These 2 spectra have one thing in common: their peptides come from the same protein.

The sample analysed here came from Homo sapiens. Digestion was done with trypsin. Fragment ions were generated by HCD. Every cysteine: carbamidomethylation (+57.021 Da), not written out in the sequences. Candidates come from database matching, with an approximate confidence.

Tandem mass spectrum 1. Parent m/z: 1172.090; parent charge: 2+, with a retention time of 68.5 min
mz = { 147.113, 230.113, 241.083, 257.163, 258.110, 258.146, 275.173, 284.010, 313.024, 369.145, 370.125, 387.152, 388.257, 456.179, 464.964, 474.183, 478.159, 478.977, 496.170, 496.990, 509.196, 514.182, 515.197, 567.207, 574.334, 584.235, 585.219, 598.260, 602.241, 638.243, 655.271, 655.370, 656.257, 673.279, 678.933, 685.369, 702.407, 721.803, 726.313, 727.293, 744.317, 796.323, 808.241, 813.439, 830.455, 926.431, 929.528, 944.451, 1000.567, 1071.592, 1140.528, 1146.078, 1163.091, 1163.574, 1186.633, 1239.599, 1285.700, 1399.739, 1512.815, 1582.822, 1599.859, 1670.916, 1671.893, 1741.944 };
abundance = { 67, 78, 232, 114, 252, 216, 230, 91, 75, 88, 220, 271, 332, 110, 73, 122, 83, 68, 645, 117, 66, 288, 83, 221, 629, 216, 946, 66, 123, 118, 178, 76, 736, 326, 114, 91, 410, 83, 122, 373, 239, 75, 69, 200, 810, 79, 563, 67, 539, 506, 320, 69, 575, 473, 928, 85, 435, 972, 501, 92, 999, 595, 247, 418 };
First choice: QEESGAAASLNVDAAVQQWLQK (99%)
Peaks accounted for: 147.113 = y_1, 230.113 = a_2, 241.083 = b_2-NH3, 257.163 = y_2-H2O, 258.110 = b_2, 258.146 = y_2-NH3, 275.173 = y_2, 369.145 = b_3-H2O, 370.125 = b_3-NH3, 387.152 = b_3, 388.257 = y_3, 456.179 = b_4-H2O, 474.183 = b_4, 514.182 = b_5-NH3, 574.334 = y_4, 584.235 = b_6-H2O, 585.219 = b_6-NH3, 602.241 = b_6, 655.271 = b_7-H2O, 656.257 = b_7-NH3, 673.279 = b_7, 685.369 = y_5-NH3, 702.407 = y_5, 726.313 = b_8-H2O, 727.293 = b_8-NH3, 744.317 = b_8, 813.439 = y_6-NH3, 830.455 = y_6, 926.431 = b_10-H2O, 929.528 = y_7, 1000.567 = y_8, 1071.592 = y_9, 1140.528 = b_12-NH3, 1163.091 = parent-H2O++, 1163.574 = parent-NH3++, 1186.633 = y_10, 1285.700 = y_11, 1399.739 = y_12, 1512.815 = y_13, 1582.822 = y_14-NH3, 1599.859 = y_14, 1670.916 = y_15, 1741.944 = y_16

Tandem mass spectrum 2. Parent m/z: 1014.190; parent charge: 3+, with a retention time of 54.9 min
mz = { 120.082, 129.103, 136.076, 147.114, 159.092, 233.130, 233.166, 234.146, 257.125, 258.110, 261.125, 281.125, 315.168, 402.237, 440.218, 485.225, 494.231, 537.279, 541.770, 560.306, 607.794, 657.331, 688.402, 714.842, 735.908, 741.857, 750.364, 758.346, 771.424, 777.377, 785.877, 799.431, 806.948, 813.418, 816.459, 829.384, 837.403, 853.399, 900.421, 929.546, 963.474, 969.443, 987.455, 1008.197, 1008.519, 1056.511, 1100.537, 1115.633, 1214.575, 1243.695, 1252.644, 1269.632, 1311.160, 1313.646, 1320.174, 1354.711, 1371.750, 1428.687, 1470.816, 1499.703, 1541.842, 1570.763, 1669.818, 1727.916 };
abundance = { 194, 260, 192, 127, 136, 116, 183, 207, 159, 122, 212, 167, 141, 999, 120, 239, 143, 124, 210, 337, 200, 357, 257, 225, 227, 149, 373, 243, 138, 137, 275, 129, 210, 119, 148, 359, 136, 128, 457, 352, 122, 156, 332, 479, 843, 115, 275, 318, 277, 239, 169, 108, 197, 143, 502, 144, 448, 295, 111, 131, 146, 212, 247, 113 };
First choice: RQEESGAAASLNVDAAVQQWLQKGTPASK (99%)
Peaks accounted for: 129.103 = y_1-H2O, 147.114 = y_1, 159.092 = Imm-W, 234.146 = y_2, 257.125 = internal-QQ, 258.110 = internal-QE, 315.168 = internal-SLN, 402.237 = y_4, 485.225 = b_10-H2O++, 494.231 = b_10++, 541.770 = b_11-H2O++, 560.306 = y_6, 607.794 = b_12++, 657.331 = b_13++, 688.402 = y_7, 714.842 = b_14++, 735.908 = y_13++, 741.857 = b_15-NH3++, 750.364 = b_15++, 758.346 = b_7, 771.424 = y_14++, 777.377 = b_16-NH3++, 785.877 = b_16++, 799.431 = y_8-NH3, 806.948 = y_15++, 816.459 = y_8, 829.384 = b_8, 900.421 = b_9, 929.546 = y_9, 963.474 = b_19++, 969.443 = b_10-H2O, 987.455 = b_10, 1008.197 = parent-H2O+++, 1008.519 = parent-NH3+++, 1056.511 = b_20++, 1100.537 = b_11, 1115.633 = y_10, 1214.575 = b_12, 1243.695 = y_11, 1269.632 = b_24++, 1311.160 = b_25-H2O++, 1313.646 = b_13, 1320.174 = b_25++, 1354.711 = y_12-NH3, 1371.750 = y_12, 1428.687 = b_14, 1470.816 = y_13, 1499.703 = b_15, 1541.842 = y_14, 1570.763 = b_16, 1669.818 = b_17, 1727.916 = y_16

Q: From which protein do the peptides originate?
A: Chitotriosidase-1 (CHIT1, Q13231).

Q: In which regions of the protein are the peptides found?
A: RQEESGAAASLNVDAAVQQWLQKGTPASK (231-259), QEESGAAASLNVDAAVQQWLQK (232-253).

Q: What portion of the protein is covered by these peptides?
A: Residue count: 29 covered of 466 total (6%).